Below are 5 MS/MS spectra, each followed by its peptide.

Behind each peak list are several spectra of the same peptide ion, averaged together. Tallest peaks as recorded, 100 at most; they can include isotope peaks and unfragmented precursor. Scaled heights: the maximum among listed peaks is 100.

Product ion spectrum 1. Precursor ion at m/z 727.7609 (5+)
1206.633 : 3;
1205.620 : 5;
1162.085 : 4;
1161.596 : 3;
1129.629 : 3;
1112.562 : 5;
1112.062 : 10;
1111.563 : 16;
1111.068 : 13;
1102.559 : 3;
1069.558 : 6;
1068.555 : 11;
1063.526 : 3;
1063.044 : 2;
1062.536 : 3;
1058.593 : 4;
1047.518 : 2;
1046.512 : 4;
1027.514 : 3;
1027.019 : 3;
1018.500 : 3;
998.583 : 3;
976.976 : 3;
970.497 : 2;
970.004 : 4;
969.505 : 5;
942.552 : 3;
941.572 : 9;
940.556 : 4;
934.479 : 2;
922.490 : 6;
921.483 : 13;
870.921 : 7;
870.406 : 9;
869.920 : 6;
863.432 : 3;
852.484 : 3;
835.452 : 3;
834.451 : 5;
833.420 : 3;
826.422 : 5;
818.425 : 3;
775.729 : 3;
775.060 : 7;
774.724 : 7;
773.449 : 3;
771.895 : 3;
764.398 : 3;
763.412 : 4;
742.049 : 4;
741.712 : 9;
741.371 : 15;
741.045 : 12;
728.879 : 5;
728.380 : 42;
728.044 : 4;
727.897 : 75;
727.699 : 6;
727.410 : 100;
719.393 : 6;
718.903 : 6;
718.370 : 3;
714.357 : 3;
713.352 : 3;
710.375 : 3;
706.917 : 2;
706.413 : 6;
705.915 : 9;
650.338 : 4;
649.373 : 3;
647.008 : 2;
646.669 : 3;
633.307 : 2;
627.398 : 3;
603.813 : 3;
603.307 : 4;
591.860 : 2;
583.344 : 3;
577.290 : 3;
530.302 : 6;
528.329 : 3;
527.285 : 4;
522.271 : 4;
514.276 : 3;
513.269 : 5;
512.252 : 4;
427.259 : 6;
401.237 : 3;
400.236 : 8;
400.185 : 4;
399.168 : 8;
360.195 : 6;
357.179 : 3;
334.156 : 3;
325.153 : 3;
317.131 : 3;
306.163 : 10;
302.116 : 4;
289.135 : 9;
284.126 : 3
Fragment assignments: 522.27 (y5) | 650.34 (y6 +Q) | 763.41 (y7 +I) | 834.45 (y8 +A) | 921.48 (y9 +S) | 1068.56 (y10 +F) | 1205.62 (y11 +H) | 603.31 (y11 2+) | 833.42 (y15 2+) | 969.51 (y18 2+ +GSK) | 646.67 (y18 3+) | 1027.02 (y19 2+ +D) | 1062.54 (y20 2+ +A) | 1111.07 (y21 2+ +P) | 741.05 (y21 3+) | 1161.60 (y22 2+ +T) | 774.72 (y22 3+) | 334.16 (b2 +WF) | 934.48 (b25 3+) | 633.31 (y6-NH3) | 1018.50 (y19-NH3 2+) | 1102.56 (y21-NH3 2+) | 976.98 (b18-NH3 2+) | 306.16 (a2) | 284.13 (internal-PAD) | 603.81 (y11 2+ M+1) | 647.01 (y18 3+ M+1) | 741.37 (y21 3+ M+1) | 741.71 (y21 3+ M+2) | 742.05 (y21 3+ M+3) | 775.06 (y22 3+ M+1) | 835.45 (y8 M+1) | 922.49 (y9 M+1) | 970.00 (y18 2+ M+1) | 970.50 (y18 2+ M+2) | 1027.51 (y19 2+ M+1) | 1063.04 (y20 2+ M+1) | 1069.56 (y10 M+1) | 1111.56 (y21 2+ M+1) | 1112.06 (y21 2+ M+2) | 1112.56 (y21 2+ M+3) | 1162.09 (y22 2+ M+1) | 1206.63 (y11 M+1)
Best match: WFNESKGFGFITPADGSKDVFVHFSAIQGNGFK
How sure: probable
Mods: none
Bond coverage: 14 of 32
Protein: Cold shock-like protein CspC (cspC, P0A9Y6)
Protein positions: 10-42
Organism: Escherichia coli

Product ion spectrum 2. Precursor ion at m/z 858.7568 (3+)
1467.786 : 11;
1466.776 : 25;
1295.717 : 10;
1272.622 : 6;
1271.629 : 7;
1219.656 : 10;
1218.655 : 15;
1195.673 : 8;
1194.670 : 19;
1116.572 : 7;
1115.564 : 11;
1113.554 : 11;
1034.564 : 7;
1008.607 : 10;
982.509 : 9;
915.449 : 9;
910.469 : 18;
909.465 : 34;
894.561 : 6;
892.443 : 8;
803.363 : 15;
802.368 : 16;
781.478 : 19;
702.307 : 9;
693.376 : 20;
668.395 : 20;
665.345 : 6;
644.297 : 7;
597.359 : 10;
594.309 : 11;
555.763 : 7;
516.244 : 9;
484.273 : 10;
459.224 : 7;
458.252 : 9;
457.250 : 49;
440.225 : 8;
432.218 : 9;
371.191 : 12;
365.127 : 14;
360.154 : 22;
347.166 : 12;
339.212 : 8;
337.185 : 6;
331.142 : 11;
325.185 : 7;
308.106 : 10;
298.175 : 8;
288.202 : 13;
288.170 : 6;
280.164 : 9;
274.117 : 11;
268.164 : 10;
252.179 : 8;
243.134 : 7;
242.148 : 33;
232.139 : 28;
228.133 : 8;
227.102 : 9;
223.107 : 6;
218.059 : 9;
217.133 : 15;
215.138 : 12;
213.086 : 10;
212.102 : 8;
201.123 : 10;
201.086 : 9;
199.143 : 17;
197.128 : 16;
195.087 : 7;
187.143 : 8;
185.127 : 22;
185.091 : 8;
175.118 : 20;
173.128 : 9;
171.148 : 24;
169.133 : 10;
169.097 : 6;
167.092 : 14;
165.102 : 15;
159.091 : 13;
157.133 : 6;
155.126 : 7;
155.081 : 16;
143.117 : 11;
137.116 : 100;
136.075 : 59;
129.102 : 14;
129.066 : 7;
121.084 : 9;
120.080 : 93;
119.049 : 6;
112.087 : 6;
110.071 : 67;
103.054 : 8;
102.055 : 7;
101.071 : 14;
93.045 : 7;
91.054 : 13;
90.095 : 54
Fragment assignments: 175.12 (y1 +R) | 457.25 (y4 +PAN) | 594.31 (y5 +H) | 665.35 (y6 +A) | 909.47 (y8 +PF) | 1113.55 (y10 +GF) | 1271.63 (y12 +GT) | 892.44 (y18 2+) | 199.14 (b2 +VV) | 440.23 (y4-NH3) | 171.15 (a2) | 268.16 (internal-PGL) | 331.14 (internal-C(+57.02)GI) | 365.13 (internal-FC(+57.02)G) | 110.07 (imm H) | 112.09 (imm R-NH3) | 120.08 (imm F) | 121.08 (imm F M+1) | 458.25 (y4 M+1) | 910.47 (y8 M+1) | 1272.62 (y12 M+1)
Best match: VVFC(+57.02)GIN(+0.98)PGLSSAGTGFPFAHPANR
How sure: confident
Mods: carbamidomethylation on C4 and deamidation on N7
Bond coverage: 9 of 24
Protein: G/U mismatch-specific DNA glycosylase (mug, P0A9H1)
Protein positions: 12-36
Organism: Escherichia coli

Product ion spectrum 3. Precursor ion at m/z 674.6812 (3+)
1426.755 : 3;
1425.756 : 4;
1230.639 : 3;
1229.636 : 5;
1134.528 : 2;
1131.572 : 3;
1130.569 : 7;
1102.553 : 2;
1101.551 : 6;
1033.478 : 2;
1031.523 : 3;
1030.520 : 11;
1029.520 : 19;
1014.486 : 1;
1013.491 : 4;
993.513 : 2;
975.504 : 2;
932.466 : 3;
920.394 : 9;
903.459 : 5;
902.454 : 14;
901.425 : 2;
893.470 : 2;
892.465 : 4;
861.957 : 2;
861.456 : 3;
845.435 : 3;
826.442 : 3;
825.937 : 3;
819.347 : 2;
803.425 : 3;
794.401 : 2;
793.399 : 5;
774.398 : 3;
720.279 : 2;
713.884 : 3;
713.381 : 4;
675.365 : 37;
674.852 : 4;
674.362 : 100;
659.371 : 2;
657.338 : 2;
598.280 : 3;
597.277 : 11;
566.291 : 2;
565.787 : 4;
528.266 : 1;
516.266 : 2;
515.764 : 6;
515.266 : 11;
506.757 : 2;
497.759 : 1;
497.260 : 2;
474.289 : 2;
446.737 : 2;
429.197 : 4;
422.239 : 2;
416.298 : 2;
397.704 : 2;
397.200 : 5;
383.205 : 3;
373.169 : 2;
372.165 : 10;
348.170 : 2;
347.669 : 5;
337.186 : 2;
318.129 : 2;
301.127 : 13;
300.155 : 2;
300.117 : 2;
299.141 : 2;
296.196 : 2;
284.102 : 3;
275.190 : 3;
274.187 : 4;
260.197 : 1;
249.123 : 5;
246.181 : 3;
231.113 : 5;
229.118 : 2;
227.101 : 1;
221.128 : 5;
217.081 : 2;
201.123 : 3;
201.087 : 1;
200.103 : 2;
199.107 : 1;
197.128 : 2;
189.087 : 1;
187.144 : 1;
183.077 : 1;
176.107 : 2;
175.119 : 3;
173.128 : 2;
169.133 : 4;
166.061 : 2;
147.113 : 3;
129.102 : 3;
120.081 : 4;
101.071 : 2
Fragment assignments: 147.11 (y1 +K) | 416.30 (y3 +LR) | 803.43 (y6 +EEE) | 932.47 (y7 +E) | 1029.52 (y8 +P) | 515.27 (y8 2+) | 1130.57 (y9 +T) | 565.79 (y9 2+) | 1229.64 (y10 +V) | 1425.76 (y12 +PV) | 713.38 (y12 2+) | 825.94 (y14 2+ +PQ) | 861.46 (y15 2+ +A) | 301.13 (b2 +YH) | 372.17 (b3 +A) | 597.28 (b5 +PQ) | 299.14 (b5 2+) | 347.67 (b6 2+ +P) | 793.40 (b7 +V) | 397.20 (b7 2+) | 892.47 (b8 +V) | 446.74 (b8 2+) | 993.51 (b9 +T) | 497.26 (b9 2+) | 129.10 (y1-H2O) | 975.50 (b9-H2O) | 169.13 (internal-PV-CO) | 173.13 (internal-VT-CO) | 197.13 (internal-PV) | 199.11 (internal-TP) | 201.12 (internal-VT) | 227.10 (internal-PE) | 296.20 (internal-PVV) | 422.24 (internal-PQPV) | 101.07 (imm Q) | 348.17 (b6 2+ M+1) | 373.17 (b3 M+1) | 397.70 (b7 2+ M+1) | 497.76 (b9 2+ M+1) | 515.76 (y8 2+ M+1) | 516.27 (y8 2+ M+2) | 566.29 (y9 2+ M+1) | 598.28 (b5 M+1) | 713.88 (y12 2+ M+1) | 794.40 (b7 M+1) | 826.44 (y14 2+ M+1) | 861.96 (y15 2+ M+1) | 893.47 (b8 M+1) | 1030.52 (y8 M+1) | 1031.52 (y8 M+2) | 1131.57 (y9 M+1) | 1230.64 (y10 M+1) | 1426.76 (y12 M+1)
Best match: YHAPQPVVTPEEEELRK
How sure: confident
Mods: none
Bond coverage: 11 of 16
Protein: Pyruvate dehydrogenase [ubiquinone] (poxB, P07003)
Protein positions: 177-193
Organism: Escherichia coli

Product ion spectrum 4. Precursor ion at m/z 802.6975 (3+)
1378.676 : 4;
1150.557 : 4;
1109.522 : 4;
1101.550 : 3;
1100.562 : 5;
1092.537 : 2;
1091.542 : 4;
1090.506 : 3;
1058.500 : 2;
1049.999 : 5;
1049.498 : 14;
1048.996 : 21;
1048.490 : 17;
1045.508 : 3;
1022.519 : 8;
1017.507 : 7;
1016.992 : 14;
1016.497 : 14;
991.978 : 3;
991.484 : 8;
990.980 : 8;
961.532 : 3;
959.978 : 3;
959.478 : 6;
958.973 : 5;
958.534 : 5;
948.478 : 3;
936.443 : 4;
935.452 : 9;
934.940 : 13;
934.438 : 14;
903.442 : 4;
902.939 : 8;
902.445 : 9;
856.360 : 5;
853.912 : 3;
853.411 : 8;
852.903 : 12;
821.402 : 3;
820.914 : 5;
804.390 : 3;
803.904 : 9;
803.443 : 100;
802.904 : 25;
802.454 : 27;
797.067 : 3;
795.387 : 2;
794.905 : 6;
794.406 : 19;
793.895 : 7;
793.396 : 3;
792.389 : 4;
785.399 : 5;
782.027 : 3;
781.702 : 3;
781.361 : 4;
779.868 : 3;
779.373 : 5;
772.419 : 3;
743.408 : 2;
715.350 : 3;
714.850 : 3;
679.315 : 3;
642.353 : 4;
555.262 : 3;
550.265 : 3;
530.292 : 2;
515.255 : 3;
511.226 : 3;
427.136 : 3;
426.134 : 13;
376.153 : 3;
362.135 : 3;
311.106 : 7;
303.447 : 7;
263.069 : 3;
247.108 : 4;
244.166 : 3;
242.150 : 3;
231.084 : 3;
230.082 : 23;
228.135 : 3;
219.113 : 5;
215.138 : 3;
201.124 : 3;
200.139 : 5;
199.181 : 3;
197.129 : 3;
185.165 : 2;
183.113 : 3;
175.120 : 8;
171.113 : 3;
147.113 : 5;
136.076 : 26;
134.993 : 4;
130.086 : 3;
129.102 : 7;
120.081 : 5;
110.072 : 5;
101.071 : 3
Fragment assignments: 175.12 (y1 +R) | 1109.52 (y9) | 555.26 (y9 2+) | 714.85 (y11 2+ +RY) | 779.37 (y12 2+ +E) | 852.90 (y13 2+ +F) | 934.44 (y14 2+ +Y) | 990.98 (y15 2+ +L) | 1048.49 (y16 2+ +D) | 311.11 (b2 +YM(+15.99)) | 426.13 (b3 +D) | 550.27 (y4-CH4SO) | 792.39 (y6-CH4SO) | 948.48 (y8-CH4SO) | 820.91 (y13-CH4SO 2+) | 902.45 (y14-CH4SO 2+) | 958.97 (y15-CH4SO 2+) | 1016.50 (y16-CH4SO 2+) | 247.11 (b2-CH4SO) | 362.14 (b3-CH4SO) | 781.36 (parent-CH4SO 3+) | 376.15 (internal-M(+15.99)DL) | 120.08 (imm F) | 136.08 (imm Y) | 427.14 (b3 M+1) | 715.35 (y11 2+ M+1) | 779.87 (y12 2+ M+1) | 781.70 (parent-CH4SO 3+ M+1) | 782.03 (parent-CH4SO 3+ M+2) | 793.40 (y6-CH4SO M+1) | 821.40 (y13-CH4SO 2+ M+1) | 853.41 (y13 2+ M+1) | 853.91 (y13 2+ M+2) | 902.94 (y14-CH4SO 2+ M+1) | 903.44 (y14-CH4SO 2+ M+2) | 934.94 (y14 2+ M+1) | 935.45 (y14 2+ M+2) | 959.48 (y15-CH4SO 2+ M+1) | 959.98 (y15-CH4SO 2+ M+2) | 991.48 (y15 2+ M+1) | 991.98 (y15 2+ M+2) | 1016.99 (y16-CH4SO 2+ M+1) | 1017.51 (y16-CH4SO 2+ M+2) | 1049.00 (y16 2+ M+1) | 1049.50 (y16 2+ M+2) | 1050.00 (y16 2+ M+3)
Best match: YM(+15.99)DLYFERYPGVLEYM(+15.99)ER
How sure: confident
Mods: oxidation on M2 and oxidation on M16
Bond coverage: 8 of 17
Protein: DNA polymerase I (polA, P00582)
Protein positions: 787-804
Organism: Escherichia coli

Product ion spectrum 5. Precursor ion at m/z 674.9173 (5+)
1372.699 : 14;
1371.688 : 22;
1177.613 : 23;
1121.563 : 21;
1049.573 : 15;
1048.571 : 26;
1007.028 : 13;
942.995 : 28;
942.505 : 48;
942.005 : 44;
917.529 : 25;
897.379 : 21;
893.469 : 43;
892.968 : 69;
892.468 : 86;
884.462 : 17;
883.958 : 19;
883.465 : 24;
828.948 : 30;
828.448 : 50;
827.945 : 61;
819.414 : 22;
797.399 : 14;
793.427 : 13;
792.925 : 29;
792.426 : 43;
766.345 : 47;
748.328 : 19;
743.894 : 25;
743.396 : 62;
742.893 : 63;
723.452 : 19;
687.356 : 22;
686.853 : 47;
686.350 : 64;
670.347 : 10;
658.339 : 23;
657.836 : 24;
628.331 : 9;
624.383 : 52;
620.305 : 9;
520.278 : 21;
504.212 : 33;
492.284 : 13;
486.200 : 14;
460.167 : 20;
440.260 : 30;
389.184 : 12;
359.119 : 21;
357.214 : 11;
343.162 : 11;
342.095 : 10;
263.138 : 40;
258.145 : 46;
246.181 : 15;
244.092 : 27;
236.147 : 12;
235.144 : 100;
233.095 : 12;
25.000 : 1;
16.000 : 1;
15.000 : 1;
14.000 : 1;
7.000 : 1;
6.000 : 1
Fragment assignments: 246.18 (y2 +VK) | 440.26 (y4 +GH) | 624.38 (y6 +AL) | 723.45 (y7 +V) | 917.53 (y9 +GH) | 1048.57 (y10 +M) | 1177.61 (y11 +E) | 657.84 (y12 2+ +H) | 1371.69 (y13 +G) | 686.35 (y13 2+) | 742.89 (y14 2+ +I) | 792.43 (y15 2+ +V) | 827.95 (y16 2+ +A) | 892.47 (y17 2+ +E) | 942.01 (y18 2+ +V) | 628.33 (y18 3+) | 263.14 (b2 +VY) | 520.28 (b5 +SGL) | 766.35 (b7 +MD) | 897.38 (b8 +M) | 883.47 (y17-H2O 2+) | 389.18 (b4-H2O) | 748.33 (b7-H2O) | 235.14 (a2) | 492.28 (a5) | 233.10 (internal-MT) | 258.15 (internal-SGL) | 236.15 (a2 M+1) | 658.34 (y12 2+ M+1) | 686.85 (y13 2+ M+1) | 687.36 (y13 2+ M+2) | 743.40 (y14 2+ M+1) | 743.89 (y14 2+ M+2) | 792.93 (y15 2+ M+1) | 793.43 (y15 2+ M+2) | 828.45 (y16 2+ M+1) | 828.95 (y16 2+ M+2) | 883.96 (y17-H2O 2+ M+1) | 884.46 (y17-H2O 2+ M+2) | 892.97 (y17 2+ M+1) | 893.47 (y17 2+ M+2) | 942.51 (y18 2+ M+1) | 943.00 (y18 2+ M+2) | 1049.57 (y10 M+1) | 1372.70 (y13 M+1)
Best match: VYSGLMDMMTDN(+0.98)EVEAVIGHEMGHVALGHVK
How sure: confident
Mods: deamidation on N12
Bond coverage: 18 of 30
Protein: Metalloprotease LoiP (loiP, P25894)
Protein positions: 111-141
Organism: Escherichia coli

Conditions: Source organism: Escherichia coli. The peptide ions were fragmented by HCD.